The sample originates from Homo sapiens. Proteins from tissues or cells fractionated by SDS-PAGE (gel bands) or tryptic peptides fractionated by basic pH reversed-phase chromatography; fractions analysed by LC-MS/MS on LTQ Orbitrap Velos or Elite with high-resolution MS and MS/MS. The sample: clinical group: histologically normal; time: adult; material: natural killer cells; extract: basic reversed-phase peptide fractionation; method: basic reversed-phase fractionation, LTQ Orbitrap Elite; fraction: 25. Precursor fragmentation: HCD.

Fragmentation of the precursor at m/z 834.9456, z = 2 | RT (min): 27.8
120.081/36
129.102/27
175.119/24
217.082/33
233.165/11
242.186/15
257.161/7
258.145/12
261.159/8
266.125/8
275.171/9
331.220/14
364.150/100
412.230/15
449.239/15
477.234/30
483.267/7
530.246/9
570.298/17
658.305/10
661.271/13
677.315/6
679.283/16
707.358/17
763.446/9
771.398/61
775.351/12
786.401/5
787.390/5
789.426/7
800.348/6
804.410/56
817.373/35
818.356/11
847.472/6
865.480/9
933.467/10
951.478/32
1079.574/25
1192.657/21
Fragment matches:
275.171,y2 +QK
412.230,y3 +H
483.267,y4 +A
570.298,y5 +S
707.358,y6 +H
804.410,y7 +P
951.478,y8 +F
1079.574,y9 +K
1192.657,y10 +L
217.082,b2 +TD
364.150,b3 +F
477.234,b4 +I
865.480,b7 +LKF
129.102,y1-H2O
257.161,y2-H2O
258.145,y2-NH3
786.401,y7-H2O
787.390,y7-NH3
933.467,y8-H2O
847.472,b7-H2O
449.239,a4
233.165,internal FI-CO
242.186,internal LK
261.159,internal FI
266.125,internal HQ
530.246,internal PHSAH
658.305,internal PHSAHQ
120.081,immonium F
Proposed peptide: TDFILKFPHSAHQK
Estimated confidence: 99%
Close rivals: none close
Mods: none; Calculated monoisotopic mass: 1667.8784 Da; Matched intensity: 72%; Cleavages seen: 11 of 13; Taxon: Homo sapiens; Neutral mass: 1667.877 Da